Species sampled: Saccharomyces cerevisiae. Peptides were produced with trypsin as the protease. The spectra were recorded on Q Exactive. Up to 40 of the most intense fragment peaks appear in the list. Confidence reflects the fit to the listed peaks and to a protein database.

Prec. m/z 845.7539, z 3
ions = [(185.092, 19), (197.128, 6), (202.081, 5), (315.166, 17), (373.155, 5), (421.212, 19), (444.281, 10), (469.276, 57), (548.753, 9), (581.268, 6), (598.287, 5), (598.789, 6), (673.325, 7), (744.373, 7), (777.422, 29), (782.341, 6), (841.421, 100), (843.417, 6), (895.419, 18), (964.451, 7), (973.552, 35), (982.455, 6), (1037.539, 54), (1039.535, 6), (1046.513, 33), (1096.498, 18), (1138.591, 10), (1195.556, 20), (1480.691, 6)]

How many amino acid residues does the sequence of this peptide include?
24 residues in total.

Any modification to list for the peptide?
Yes, it is modified: oxidation on M20.

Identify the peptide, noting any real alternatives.
NSISQHDLSNVTTTPVPAGM(ox)PPQK - 0.99

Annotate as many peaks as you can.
{"y8": 841.421, "y4": 469.276, "y10": 1037.539, "y8-CH4SO": 777.422, "b11": 1195.556, "y8++": 421.212, "b10": 1096.498, "b8": 895.419, "b3": 315.166, "y11": 1138.591, "b10++": 548.753, "y6": 673.325, "b9-H2O": 964.451, "y7": 744.373, "int. PV": 197.128, "b14-H2O": 1480.691, "b9": 982.455, "b11++ 13C": 598.789, "b7": 782.341, "b2": 202.081, "b11++": 598.287, "int. PAGM(ox)": 373.155}

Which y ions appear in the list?
y4, y6, y7, y8, y10 and y11.

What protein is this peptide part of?
Protein WHI4 (WHI4, Q07655), residues 280 to 303.

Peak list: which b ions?
b2, b3, b7, b8, b9, b10 and b11.